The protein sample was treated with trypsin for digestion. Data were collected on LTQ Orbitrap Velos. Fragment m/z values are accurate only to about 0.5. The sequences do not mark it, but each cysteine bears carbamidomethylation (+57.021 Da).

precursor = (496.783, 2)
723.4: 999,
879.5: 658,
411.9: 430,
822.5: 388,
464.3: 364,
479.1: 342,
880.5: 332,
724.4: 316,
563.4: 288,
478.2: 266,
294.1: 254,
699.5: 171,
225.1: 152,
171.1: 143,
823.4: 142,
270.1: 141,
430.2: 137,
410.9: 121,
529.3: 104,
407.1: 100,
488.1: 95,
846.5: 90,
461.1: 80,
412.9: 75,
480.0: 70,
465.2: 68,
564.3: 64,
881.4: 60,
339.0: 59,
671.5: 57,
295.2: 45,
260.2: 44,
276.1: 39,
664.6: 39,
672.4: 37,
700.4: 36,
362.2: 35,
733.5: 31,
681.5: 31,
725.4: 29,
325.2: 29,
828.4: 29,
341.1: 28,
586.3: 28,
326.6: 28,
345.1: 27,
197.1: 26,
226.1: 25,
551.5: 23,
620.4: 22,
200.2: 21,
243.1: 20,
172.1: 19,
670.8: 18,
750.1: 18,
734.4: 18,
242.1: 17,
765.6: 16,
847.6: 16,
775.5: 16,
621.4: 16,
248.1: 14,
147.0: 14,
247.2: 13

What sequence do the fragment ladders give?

Precursor neutral mass is 991.551 Da (m/z 496.783, charge state 2+).

y series, read from the C-terminus, beginning at water plus a proton (19.018):
y2 294.1: +275.1 = maybe C(+57.02) + D, or F + K/Q, or K/Q + M(+15.99); order not shown
y3 407.1: +113.0 = L/I
y4 464.3: +57.2 = G
y5 563.4: +99.1 = V
y6 723.4: +160.0 = C(+57.02)
y7 822.5: +99.1 = V
y8 879.5: +57.0 = G
Going from the last y ion to the whole peptide (MH+): 113.1 = L/I

b ions in order from the N-terminus, measured from a proton (1.007):
b2 171.1: +170.1 = maybe A + V, or G + L/I; order not shown
b3 270.1: +99.0 = V
b4 430.2: +160.1 = C(+57.02)
b5 529.3: +99.1 = V
b6 586.3: +57.0 = G
b7 699.5: +113.2 = L/I
b8 846.5: +147.0 = F
Gap between the last b ion and the whole peptide (MH+, less water): 128.0 = K/Q

Answer: the peptide is IGVCVGIFK, with calculated mass 991.552 Da. These steps cannot tell L from I or K from Q.

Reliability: confident, 99%
Marked peaks:
723.4,y6
879.5,y8
411.9,y7 2+
822.5,y7
464.3,y4
880.5,y8 isotope
724.4,y6 isotope
563.4,y5
294.1,y2
699.5,b7
171.1,b2
823.4,y7 isotope
270.1,b3
430.2,b4
529.3,b5
407.1,y3
488.1,precursor-H2O 2+
846.5,b8
465.2,y4 isotope
564.3,y5 isotope
671.5,a7
700.4,b7 isotope
362.2,y6 2+
828.4,b8-H2O
586.3,b6
847.6,b8 isotope